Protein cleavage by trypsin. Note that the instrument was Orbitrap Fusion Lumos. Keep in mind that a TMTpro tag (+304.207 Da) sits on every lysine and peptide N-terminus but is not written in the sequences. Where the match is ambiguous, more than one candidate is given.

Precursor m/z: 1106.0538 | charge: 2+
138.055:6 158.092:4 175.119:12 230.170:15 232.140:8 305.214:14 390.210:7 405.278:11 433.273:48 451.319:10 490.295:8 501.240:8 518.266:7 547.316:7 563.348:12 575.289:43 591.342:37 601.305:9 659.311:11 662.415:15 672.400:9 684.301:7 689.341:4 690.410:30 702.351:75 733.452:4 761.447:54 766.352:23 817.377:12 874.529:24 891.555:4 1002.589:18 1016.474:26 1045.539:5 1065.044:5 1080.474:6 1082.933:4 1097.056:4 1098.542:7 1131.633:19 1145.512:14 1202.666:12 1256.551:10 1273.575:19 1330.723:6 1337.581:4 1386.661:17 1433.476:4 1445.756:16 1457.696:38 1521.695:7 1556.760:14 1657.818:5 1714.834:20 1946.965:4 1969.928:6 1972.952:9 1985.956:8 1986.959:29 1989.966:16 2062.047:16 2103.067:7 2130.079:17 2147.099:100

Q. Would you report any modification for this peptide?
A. Yes. Modification(s): oxidation on M13.

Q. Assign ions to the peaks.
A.
- y1-NH3, 158.092
- y1, 175.119
- y2, 232.140
- tag ion, 305.214
- y4, 390.210
- a1, 405.278
- b1, 433.273
- b2, 490.295
- y5-NH3, 501.240
- y5, 518.266
- a3, 563.348
- b3, 591.342
- y6-CH4SO, 601.305
- a4, 662.415
- b4-H2O, 672.400
- b4, 690.410
- y7-CH4SO, 702.351
- a5, 733.452
- b5, 761.447
- y7, 766.352
- y8-CH4SO, 817.377
- b6, 874.529
- b7, 1002.589
- y10-CH4SO, 1016.474
- y10, 1080.474
- precursor-H2O²⁺, 1097.056
- b8, 1131.633
- y11-CH4SO, 1145.512
- b9, 1202.666
- y12-CH4SO, 1273.575
- b10, 1330.723
- y12, 1337.581
- y13-CH4SO, 1386.661
- b11, 1445.756
- y14-CH4SO, 1457.696
- y14, 1521.695
- y15-CH4SO, 1556.760
- y16-CH4SO, 1657.818
- y17-CH4SO, 1714.834

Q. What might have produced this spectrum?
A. QGTVALQEAQDTM(+15.99)QGTGR
Chance of being right: 0.99
Other contenders: none close

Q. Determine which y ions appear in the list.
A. y1, y2, y4, y5, y7, y10, y12 and y14.